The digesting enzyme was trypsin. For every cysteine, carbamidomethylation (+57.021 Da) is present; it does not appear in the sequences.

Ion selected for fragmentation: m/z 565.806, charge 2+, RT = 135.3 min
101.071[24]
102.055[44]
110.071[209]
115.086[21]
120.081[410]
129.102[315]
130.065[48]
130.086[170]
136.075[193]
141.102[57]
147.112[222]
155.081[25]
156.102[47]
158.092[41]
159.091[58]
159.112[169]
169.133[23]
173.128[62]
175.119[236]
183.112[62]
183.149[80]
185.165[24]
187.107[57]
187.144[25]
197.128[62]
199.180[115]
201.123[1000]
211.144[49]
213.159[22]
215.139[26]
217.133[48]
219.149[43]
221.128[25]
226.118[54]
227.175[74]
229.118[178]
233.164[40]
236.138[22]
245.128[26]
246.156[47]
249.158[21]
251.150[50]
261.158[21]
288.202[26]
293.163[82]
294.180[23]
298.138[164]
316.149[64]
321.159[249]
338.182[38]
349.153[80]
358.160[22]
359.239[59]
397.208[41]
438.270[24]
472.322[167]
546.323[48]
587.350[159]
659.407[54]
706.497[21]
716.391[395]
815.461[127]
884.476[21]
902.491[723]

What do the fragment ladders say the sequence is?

At charge 2+, a precursor m/z of 565.806 gives a neutral mass of 1129.597 Da.

y ions: C-terminus first, starting mass water plus a proton (19.018):
y1 175.119: +156.101 = R
y2 246.156: +71.037 = A
y3 359.239: +113.083 = L/I
y4 472.322: +113.083 = L/I
y5 587.350: +115.028 = D
y6 716.391: +129.041 = E
y7 815.461: +99.070 = V
y8 902.491: +87.030 = S
Intact peptide (MH+) less the final y ion: 228.11 = possibly D + L/I, or E + V

b-ion series, N-terminus onward, starting at 1.007 (a proton):
b2 229.118: +228.111 = possibly D + L/I, or E + V, or M + P
b3 316.149: +87.031 = S

The steps fix (228.111 Da)SVEDLLAR, where a mass stands for residues that they leave open. Leu and Ile weigh the same, so both are written L.

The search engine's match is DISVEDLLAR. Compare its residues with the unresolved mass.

DI accounts for the 228.111 gap (calc. 228.111).
Whole peptide: calculated 1129.598 Da, measured 1129.597.

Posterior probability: 99%
Identified fragments:
y1 175.119
y2 246.156
y3 359.239
y4 472.322
y5 587.350
y5^2 294.180
y6 716.391
y7 815.461
y8 902.491
b2 229.118
b3 316.149
y1-17 158.092
y8-18 884.476
b3-18 298.138
b4-18 397.208
a2 201.123
int. SV-28 159.112
int. SV 187.107
int. LL-28 199.180
int. LL 227.175
int. EDL 358.160
Imm-E 102.055